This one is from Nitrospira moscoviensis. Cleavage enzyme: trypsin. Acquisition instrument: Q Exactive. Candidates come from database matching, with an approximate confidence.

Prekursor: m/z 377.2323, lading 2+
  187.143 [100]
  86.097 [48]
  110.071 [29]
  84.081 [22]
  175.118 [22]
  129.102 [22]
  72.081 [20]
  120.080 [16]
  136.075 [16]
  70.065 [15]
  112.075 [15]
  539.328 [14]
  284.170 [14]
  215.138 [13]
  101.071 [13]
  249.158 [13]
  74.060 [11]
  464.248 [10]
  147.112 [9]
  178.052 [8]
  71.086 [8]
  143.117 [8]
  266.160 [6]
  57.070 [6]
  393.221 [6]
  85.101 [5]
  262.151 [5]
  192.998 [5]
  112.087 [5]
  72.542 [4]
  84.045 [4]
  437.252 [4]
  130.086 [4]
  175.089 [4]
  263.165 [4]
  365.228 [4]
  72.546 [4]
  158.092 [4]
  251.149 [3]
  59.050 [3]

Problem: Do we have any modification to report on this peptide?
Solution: No reportable modification.

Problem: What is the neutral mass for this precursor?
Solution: 752.450 Da = 2 × (m/z − 1.00728).

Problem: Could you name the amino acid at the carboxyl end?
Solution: K = lysine.

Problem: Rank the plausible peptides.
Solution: TLAAIHK
Conf.: highly likely

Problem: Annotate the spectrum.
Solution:
74.06 a1
84.08 K-NH3 immonium
86.10 L/I immonium
110.07 H immonium
129.10 y1-H2O
130.09 y1-NH3
147.11 y1
187.14 a2
215.14 b2
251.15 internal IH
266.16 y2-H2O
284.17 y2
393.22 internal AAIH
539.33 y5